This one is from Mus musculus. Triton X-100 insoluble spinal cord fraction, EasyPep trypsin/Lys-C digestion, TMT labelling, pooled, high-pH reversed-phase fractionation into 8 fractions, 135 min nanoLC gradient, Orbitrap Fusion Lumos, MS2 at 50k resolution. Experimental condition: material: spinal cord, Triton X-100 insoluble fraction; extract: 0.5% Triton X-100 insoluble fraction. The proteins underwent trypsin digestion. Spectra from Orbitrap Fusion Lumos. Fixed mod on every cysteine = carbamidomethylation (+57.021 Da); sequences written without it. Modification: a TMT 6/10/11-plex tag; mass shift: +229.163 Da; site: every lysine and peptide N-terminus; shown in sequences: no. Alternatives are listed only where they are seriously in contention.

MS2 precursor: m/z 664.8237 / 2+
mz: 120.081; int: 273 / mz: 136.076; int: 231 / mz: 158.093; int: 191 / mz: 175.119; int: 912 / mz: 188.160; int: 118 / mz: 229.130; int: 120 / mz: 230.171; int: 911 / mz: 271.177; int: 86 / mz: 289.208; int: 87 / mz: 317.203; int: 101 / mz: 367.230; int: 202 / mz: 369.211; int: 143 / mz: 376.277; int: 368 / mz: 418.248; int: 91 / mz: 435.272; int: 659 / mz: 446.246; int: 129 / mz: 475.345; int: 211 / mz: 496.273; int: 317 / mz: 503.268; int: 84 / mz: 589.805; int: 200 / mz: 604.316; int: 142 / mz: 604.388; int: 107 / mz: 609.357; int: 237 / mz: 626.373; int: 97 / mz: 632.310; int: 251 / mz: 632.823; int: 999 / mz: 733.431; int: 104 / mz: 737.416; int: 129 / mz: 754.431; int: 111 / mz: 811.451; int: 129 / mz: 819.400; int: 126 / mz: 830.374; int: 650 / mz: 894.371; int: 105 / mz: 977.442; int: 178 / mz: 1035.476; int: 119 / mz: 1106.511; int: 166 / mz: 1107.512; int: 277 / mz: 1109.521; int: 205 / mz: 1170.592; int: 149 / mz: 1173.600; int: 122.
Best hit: SEGEM[+15.9949]DFLR (prob. 99%)
Error: +3.6 ppm
Bond coverage: 6 of 8
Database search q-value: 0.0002
Source protein: Eukaryotic translation initiation factor 3 subunit L (Eif3l, Q8QZY1)
Species: Mus musculus
Neutral mass: 1327.633 Da
Residues the ladder does not order: M5-D6, F7-L8
Assigned peaks: parent-CH4SO++ = 632.823; y1 = 175.119; cleaved tag = 230.171; y3 = 435.272; b6-CH4SO = 830.374; immonium F = 120.081; b4 = 632.310; y1-NH3 = 158.093; b7-CH4SO = 977.442; a4 = 604.316; b2 = 446.246; y7-CH4SO = 819.400; b6 = 894.371; b1 = 317.203; a2 = 418.248; a1 = 289.208; y2-NH3 = 271.177; b3 = 503.268